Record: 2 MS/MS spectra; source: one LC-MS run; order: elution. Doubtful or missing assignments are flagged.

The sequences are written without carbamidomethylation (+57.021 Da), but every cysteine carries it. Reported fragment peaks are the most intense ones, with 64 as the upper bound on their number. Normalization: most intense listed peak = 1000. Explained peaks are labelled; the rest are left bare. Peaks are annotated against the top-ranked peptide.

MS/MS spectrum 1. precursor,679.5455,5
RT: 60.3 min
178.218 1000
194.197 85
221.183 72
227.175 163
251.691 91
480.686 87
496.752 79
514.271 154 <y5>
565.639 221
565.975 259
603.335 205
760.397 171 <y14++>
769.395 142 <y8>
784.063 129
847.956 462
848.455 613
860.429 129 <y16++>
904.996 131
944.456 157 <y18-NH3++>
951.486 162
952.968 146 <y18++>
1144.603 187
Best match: KIYQNIQDGSLDLNAAESGVQHK(gg)PSAPQGGR selected as M+1, about even

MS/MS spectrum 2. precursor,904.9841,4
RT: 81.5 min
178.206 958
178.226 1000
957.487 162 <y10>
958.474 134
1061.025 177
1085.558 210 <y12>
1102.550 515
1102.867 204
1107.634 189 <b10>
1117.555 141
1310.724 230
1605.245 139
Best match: LAIKLPDDQIPK(gg)TNCNVAVINVGAPAAGMNAAVR selected as M+1, about even; else LAIK(gg)LPDDQIPKTNCNVAVINVGAPAAGMNAAVR selected as M+1, less likely
The site of the modification is ambiguous.

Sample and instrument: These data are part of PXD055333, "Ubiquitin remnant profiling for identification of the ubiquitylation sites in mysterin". Sample: Homo sapiens. The study maps ubiquitylation sites in the ubiquitin ligase mysterin by ubiquitin remnant (K-ε-GG) profiling. HEK293T cells transiently expressed FLAG-tagged wild-type mysterin or its RING finger, RZ finger, ATPase, or combined mutants, or an empty mock control, each in duplicate. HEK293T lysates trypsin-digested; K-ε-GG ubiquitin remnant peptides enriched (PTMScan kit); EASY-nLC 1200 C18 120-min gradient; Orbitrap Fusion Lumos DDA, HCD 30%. Recorded for this sample: strain: HEK293T; material: cells; genotype: mysterin RING finger mutant (H4014N) overexpression; extract: K-ε-GG ubiquitin remnant peptide enrichment. Enzyme used for proteolysis: trypsin. Fragmentation by HCD; spectra measured on Orbitrap Fusion Lumos.